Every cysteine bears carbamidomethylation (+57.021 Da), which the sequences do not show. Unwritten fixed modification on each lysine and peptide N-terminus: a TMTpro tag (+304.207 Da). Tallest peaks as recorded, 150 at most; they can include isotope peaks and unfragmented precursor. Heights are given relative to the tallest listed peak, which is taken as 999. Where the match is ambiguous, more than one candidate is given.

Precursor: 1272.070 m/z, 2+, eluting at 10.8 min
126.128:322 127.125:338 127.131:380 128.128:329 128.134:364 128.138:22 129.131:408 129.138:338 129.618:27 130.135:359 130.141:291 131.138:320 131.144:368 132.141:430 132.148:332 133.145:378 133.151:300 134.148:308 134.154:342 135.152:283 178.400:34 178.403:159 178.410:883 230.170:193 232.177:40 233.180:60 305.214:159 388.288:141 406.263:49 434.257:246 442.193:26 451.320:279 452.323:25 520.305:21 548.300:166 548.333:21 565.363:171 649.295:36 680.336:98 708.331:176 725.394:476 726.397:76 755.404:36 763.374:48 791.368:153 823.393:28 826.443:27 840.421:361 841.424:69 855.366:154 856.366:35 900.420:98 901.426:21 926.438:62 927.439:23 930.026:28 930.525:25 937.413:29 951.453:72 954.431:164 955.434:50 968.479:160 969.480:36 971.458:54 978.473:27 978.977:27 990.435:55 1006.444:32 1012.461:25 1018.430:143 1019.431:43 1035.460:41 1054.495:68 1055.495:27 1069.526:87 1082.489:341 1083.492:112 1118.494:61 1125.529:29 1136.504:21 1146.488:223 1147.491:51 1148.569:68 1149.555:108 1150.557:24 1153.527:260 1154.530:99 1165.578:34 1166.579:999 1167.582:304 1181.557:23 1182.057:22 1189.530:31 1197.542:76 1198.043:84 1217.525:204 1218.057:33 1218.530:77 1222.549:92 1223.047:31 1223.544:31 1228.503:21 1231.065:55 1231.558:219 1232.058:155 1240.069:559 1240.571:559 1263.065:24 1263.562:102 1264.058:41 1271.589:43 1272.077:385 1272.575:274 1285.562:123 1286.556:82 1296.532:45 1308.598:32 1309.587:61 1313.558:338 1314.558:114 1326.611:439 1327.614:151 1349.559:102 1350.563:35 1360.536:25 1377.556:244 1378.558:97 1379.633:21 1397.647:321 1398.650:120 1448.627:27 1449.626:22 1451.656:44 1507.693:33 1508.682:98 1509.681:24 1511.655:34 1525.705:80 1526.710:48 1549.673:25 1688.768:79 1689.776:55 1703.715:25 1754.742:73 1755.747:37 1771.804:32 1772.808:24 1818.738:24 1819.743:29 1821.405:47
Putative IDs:
1. ENCM(+15.99)YQACPTQDCNK, probability 0.99
Calculated monoisotopic mass: 2542.1206 Da | Matched intensity: 80% | Bond coverage: 14 of 14 | Species: Homo sapiens | Neutral mass: 2542.125 Da | Stretches of unproven order: none
Peak labels: 126.13 [reporter], 127.13 [reporter], 127.13 [reporter], 128.13 [reporter], 128.13 [reporter], 128.14 [reporter], 129.13 [reporter], 129.14 [reporter], 130.14 [reporter], 130.14 [reporter], 131.14 [reporter], 131.14 [reporter], 132.14 [reporter], 132.15 [reporter], 133.15 [reporter], 133.15 [reporter], 134.15 [reporter], 134.15 [reporter], 135.15 [reporter], 305.21 [tag ion], 406.26 [a1], 434.26 [b1], 442.19 [int PTQD], 451.32 [y1], 452.32 [y1+i], 520.31 [a2], 548.30 [b2], 548.33 [y2-NH3], 565.36 [y2], 680.34 [a3], 708.33 [b3], 725.39 [y3], 726.40 [y3+i], 791.37 [b4-CH4SO], 823.39 [y4-NH3], 840.42 [y4], 841.42 [y4+i], 855.37 [b4], 856.37 [b4+i], 951.45 [y5-NH3], 954.43 [b5-CH4SO], 955.43 [b5-CH4SO+i], 968.48 [y5], 969.48 [y5+i], 990.44 [a5], 1018.43 [b5], 1019.43 [b5+i], 1069.53 [y6], 1082.49 [b6-CH4SO], 1083.49 [b6-CH4SO+i], 1118.49 [a6], 1146.49 [b6], 1147.49 [b6+i], 1148.57 [y7-H2O], 1149.56 [y7-NH3], 1150.56 [y7-NH3+i], 1153.53 [b7-CH4SO], 1154.53 [b7-CH4SO+i], 1166.58 [y7], 1167.58 [y7+i], 1189.53 [a7], 1217.53 [b7], 1218.53 [b7+i], 1240.07 [precursor-CH4SO^2], 1240.57 [precursor-CH4SO^2+i], 1263.07 [precursor-H2O^2], 1263.56 [precursor-NH3^2], 1264.06 [precursor-NH3^2+i], 1308.60 [y8-H2O], 1309.59 [y8-NH3], 1313.56 [b8-CH4SO], 1314.56 [b8-CH4SO+i], 1326.61 [y8], 1327.61 [y8+i], 1349.56 [a8], 1350.56 [a8+i], 1360.54 [b8-NH3], 1377.56 [b8], 1378.56 [b8+i], 1379.63 [y9-H2O], 1397.65 [y9], 1398.65 [y9+i], 1507.69 [y10-H2O], 1508.68 [y10-NH3], 1509.68 [y10-NH3+i], 1511.66 [b10-CH4SO], 1525.71 [y10], 1526.71 [y10+i], 1688.77 [y11], 1689.78 [y11+i], 1703.72 [b11], 1754.74 [b12-CH4SO], 1755.75 [b12-CH4SO+i], 1771.80 [y12-CH4SO], 1772.81 [y12-CH4SO+i], 1818.74 [b12], 1819.74 [b12+i]

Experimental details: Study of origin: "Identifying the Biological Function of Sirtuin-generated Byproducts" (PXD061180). Biological source: Homo sapiens. Recorded for this sample: strain: HCT116; material: cell lysate; extract: soluble fraction after 48-58 °C heat gradient; multiplexed treatments: water control, O-acetyl-ADP-ribose, ADP-ribose, nicotinamide, NAD, AMP (1 mM each). The protease used was trypsin. MS instrument: Orbitrap Fusion Lumos | fragmentation: HCD.